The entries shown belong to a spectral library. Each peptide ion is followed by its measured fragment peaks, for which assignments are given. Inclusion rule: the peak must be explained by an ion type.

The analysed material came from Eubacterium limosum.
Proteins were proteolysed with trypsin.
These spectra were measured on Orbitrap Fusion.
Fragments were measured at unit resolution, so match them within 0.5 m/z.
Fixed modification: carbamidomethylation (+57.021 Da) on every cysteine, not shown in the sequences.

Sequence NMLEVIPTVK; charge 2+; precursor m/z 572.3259
<peaks>
218.14, 15 (a2)
229.08, 5 (b2-NH3)
246.12, 35 (b2 or y2)
331.21, 4 (a3)
342.18, 6 (b3-NH3)
359.20, 55 (b3)
360.20, 8 (b3 13C)
444.29, 81 (y4)
445.26, 17 (y4 13C)
471.21, 6 (b4-NH3)
488.28, 37 (b4)
489.33, 8 (b4 13C)
557.40, 47 (y5)
558.41, 14 (y5 13C)
563.58, 21 (parent-H2O 2+)
587.34, 28 (b5)
588.40, 6 (b5 13C)
656.46, 57 (y6)
657.45, 19 (y6 13C)
683.36, 10 (b6-NH3)
684.34, 3 (b6-NH3 13C)
700.46, 54 (b6)
701.40, 17 (b6 13C)
767.47, 3 (y7-H2O)
785.53, 95 (y7)
786.62, 40 (y7 13C)
797.57, 3 (b7)
898.61, 100 (y8)
899.55, 40 (y8 13C)
997.55, 6 (b9)
998.66, 2 (b9 13C)
</peaks>
Confidence: firm